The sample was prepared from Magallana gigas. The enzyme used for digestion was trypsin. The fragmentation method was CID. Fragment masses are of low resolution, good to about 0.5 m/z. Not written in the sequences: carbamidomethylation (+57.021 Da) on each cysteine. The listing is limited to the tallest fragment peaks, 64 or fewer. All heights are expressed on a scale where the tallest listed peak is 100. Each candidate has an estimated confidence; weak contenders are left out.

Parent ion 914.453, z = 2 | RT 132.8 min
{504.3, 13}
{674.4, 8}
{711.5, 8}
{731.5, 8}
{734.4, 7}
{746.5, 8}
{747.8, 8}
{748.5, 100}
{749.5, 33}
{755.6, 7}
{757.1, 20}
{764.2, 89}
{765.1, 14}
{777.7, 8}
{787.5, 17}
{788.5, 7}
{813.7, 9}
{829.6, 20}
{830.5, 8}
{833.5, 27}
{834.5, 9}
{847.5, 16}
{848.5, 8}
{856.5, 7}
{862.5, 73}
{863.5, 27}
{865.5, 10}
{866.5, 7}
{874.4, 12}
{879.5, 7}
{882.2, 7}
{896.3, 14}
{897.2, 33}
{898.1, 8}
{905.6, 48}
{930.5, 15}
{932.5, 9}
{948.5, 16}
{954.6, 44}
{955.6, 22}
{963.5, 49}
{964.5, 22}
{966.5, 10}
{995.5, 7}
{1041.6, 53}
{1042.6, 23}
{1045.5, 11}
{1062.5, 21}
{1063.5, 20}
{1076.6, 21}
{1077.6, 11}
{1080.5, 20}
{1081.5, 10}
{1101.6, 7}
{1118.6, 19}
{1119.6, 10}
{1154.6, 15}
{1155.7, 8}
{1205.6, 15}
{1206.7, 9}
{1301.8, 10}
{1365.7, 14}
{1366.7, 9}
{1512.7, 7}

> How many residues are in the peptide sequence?
16 residues long.

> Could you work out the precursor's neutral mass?
1826.891 Da, calculated as (m/z − 1.00728) × 2.

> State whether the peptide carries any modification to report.
No reportable modification.

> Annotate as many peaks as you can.
504.3 [y5] | 748.5 [y7 +PF] | 862.5 [y8 +N] | 963.5 [y9 +T] | 1076.6 [y10 +L] | 1205.6 [y11 +E] | 1365.7 [y12 +C] | 1512.7 [y13 +F] | 757.1 [y13^2] | 813.7 [y14^2 +I] | 865.5 [b7] | 966.5 [b8 +T] | 1080.5 [b9 +N] | 731.5 [y7-17] | 674.4 [y12-18^2] | 734.4 [b6-18] | 847.5 [b7-18] | 948.5 [b8-18] | 1062.5 [b9-18] | 905.6 [p-18^2] | 749.5 [y7+i] | 848.5 [b7-18+i] | 863.5 [y8+i] | 866.5 [b7+i] | 964.5 [y9+i] | 1077.6 [y10+i] | 1081.5 [b9+i] | 1206.7 [y11+i] | 1366.7 [y12+i]

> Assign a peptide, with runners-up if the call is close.
1. TTIFCELTNPFGNSVK: 99%

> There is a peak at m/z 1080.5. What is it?
You are looking at b9 at m/z 1080.5, which corresponds to the first 9 residues (TTIFCELTN), charge 1+.

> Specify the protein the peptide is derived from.
Uncharacterized protein (A0A8W8MG40), residues 694 to 709 (not unique: other genes encoding it, 1).